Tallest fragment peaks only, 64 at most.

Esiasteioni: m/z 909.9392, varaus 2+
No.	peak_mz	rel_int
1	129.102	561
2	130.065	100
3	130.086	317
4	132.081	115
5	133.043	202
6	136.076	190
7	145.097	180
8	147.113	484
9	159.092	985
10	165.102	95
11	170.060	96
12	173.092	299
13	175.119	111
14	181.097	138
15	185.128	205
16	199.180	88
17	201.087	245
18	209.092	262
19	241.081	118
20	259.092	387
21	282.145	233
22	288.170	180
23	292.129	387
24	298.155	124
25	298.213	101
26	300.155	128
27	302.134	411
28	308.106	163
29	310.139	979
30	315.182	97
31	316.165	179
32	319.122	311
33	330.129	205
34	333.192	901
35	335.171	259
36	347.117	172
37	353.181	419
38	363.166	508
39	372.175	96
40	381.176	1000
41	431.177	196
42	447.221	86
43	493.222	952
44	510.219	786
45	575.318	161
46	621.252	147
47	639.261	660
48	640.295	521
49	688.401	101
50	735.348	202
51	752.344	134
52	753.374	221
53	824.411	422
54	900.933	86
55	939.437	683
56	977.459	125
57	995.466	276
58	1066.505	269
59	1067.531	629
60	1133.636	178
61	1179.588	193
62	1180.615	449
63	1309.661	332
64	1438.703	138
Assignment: (pyro)-QPTAEELKDALFC(cam)WK
Reliability: 0.99
Modified residues: cyclisation to pyroglutamate on the N-terminus and carbamidomethylation on C13
Chemical formula: C83H123N19O25S
Calculated mass: 1817.8658 Da
Precursor error: -1.1 ppm
Share of listed intensity explained: 89%
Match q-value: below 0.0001
Taxon: Aliivibrio salmonicida
Observed mass: 1817.864 Da
Annotated peaks:
m/z 129.102: y1-H2O
m/z 130.086: y1-NH3
m/z 133.043: imm(C(cam))
m/z 145.097: int(TA-CO)
m/z 147.113: y1
m/z 159.092: imm(W)
m/z 173.092: int(TA)
m/z 181.097: a2
m/z 185.128: int(AL)
m/z 201.087: int(AE)
m/z 209.092: b2
m/z 241.081: int(EE-H2O)
m/z 259.092: int(EE)
m/z 282.145: a3
m/z 292.129: b3-H2O
m/z 300.155: int(DAL)
m/z 302.134: int(TAE)
m/z 308.106: int(FC(cam))
m/z 310.139: b3
m/z 315.182: y2-H2O
m/z 316.165: y2-NH3
m/z 319.122: int(C(cam)W-CO)
m/z 330.129: int(AEE)
m/z 333.192: y2
m/z 347.117: int(C(cam)W)
m/z 353.181: a4
m/z 363.166: b4-H2O
m/z 372.175: int(EEL)
m/z 381.176: b4
m/z 431.177: int(TAEE)
m/z 447.221: int(DALF)
m/z 493.222: y3
m/z 510.219: b5
m/z 621.252: b6-H2O
m/z 639.261: b6
m/z 640.295: y4
m/z 752.344: b7
m/z 753.374: y5
m/z 824.411: y6
m/z 900.933: precursor-H2O++
m/z 939.437: y7
m/z 977.459: b9-H2O
m/z 995.466: b9
m/z 1066.505: b10
m/z 1067.531: y8
m/z 1179.588: b11
m/z 1180.615: y9
m/z 1309.661: y10
m/z 1438.703: y11

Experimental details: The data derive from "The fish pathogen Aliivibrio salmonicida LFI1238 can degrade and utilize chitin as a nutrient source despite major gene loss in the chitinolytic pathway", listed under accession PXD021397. organism=Aliivibrio salmonicida LFI1238. The sample: strain: LFI1238; medium: minimal medium with 1% beta-chitin as sole carbon source; time: mid-exponential phase. Digest: trypsin. Fragmentation by HCD; spectra measured on Q Exactive.